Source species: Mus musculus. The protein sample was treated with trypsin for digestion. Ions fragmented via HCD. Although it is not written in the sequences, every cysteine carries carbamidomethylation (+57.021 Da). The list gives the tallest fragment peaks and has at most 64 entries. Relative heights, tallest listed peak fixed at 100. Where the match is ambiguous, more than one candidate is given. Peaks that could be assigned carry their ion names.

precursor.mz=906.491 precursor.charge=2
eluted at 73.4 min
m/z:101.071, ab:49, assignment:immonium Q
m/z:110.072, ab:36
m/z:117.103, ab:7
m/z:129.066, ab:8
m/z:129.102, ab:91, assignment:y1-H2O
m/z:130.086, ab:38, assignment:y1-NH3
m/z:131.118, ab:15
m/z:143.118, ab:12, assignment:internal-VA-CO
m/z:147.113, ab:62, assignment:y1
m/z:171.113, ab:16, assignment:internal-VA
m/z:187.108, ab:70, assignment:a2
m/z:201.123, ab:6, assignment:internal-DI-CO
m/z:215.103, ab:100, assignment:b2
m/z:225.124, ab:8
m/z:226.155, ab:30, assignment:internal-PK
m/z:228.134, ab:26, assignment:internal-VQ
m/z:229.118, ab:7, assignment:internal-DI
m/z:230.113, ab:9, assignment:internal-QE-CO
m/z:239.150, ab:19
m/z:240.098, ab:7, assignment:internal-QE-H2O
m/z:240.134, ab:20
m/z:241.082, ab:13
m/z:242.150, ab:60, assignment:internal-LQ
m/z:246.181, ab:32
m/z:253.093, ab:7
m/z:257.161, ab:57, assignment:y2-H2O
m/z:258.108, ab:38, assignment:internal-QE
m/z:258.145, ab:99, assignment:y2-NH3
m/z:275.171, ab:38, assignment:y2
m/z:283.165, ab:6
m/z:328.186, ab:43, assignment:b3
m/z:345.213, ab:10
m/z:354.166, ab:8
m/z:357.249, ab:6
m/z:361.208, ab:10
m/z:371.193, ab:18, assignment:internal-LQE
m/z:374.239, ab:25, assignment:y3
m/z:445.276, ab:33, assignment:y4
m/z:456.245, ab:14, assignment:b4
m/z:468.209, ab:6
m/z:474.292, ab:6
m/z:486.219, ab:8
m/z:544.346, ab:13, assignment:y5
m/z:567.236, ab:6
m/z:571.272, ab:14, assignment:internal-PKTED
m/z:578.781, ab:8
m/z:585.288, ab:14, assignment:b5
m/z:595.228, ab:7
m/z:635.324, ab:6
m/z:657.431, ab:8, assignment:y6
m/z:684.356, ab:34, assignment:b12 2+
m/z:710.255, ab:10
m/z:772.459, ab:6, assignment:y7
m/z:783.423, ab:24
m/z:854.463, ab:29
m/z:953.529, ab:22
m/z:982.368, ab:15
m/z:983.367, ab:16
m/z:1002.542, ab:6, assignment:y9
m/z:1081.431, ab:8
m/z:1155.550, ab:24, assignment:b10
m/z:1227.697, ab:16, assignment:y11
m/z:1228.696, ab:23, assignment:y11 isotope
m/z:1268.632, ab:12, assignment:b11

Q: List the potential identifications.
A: DVLQEPKTEDIVAVQK 0.99